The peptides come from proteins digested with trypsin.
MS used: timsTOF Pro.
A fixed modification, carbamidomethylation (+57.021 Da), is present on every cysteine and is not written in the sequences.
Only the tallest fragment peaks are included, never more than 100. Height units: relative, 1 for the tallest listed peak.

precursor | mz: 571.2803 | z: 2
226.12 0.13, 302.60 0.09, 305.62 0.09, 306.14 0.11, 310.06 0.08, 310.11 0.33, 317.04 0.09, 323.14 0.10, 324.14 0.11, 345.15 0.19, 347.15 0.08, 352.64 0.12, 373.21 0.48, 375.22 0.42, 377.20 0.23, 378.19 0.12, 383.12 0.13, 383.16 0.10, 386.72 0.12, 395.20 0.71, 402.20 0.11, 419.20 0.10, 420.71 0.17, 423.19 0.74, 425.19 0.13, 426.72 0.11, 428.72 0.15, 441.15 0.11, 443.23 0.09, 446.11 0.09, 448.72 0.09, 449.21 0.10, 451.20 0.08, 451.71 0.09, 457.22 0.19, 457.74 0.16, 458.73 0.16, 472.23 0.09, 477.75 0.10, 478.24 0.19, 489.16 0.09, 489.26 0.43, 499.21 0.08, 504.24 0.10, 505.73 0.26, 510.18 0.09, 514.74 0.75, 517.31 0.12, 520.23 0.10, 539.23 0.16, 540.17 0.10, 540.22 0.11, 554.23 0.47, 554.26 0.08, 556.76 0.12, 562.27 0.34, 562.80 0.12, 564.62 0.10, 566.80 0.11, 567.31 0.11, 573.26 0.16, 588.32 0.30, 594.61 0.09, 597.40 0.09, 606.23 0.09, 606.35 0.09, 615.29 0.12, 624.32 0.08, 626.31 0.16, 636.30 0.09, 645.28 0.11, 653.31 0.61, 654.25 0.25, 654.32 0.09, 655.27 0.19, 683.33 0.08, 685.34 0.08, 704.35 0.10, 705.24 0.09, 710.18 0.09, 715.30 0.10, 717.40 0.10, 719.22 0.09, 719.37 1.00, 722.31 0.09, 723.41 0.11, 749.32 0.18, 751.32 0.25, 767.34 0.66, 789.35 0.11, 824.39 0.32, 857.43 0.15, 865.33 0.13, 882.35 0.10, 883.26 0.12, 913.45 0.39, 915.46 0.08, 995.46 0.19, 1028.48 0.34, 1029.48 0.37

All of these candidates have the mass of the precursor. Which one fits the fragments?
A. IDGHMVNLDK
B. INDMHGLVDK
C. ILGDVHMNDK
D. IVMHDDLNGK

A = IDGHMVNLDK.

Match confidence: secure
Fragment annotation:
375.22: y3
395.20: a4
423.19: b4
425.19: internal GHMV
428.72: y7++
441.15: internal DGHM
448.72: y8-NH3++
457.22: y8++
489.26: y4
505.73: y9-H2O++
514.74: y9++
554.23: b5
562.27: parent-H2O++
588.32: y5
653.31: b6
719.37: y6
749.32: b7-H2O
767.34: b7
913.45: y8
995.46: b9
1028.48: y9
1029.48: y9 isotope